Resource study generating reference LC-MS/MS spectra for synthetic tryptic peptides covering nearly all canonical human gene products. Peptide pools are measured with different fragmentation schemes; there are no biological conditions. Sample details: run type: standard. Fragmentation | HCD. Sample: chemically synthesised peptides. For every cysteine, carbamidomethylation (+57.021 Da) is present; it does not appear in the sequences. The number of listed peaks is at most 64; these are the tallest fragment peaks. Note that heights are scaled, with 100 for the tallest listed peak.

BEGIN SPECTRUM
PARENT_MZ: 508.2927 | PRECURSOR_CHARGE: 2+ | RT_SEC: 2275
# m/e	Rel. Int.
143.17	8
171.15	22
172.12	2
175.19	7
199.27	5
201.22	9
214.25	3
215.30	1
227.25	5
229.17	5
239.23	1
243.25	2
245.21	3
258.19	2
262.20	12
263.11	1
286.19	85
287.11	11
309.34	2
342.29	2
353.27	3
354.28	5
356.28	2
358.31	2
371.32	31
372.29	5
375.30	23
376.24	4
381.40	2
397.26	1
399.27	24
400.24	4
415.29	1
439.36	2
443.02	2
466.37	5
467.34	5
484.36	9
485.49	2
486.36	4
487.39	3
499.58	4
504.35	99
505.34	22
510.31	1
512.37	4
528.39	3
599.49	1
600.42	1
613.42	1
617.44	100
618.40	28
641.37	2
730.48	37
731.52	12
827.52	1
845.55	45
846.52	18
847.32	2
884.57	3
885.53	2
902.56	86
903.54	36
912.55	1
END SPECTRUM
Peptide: LGDLIEISR
Assignment confidence: uncertain, 60%
Next best: none
Fragment annotation: none made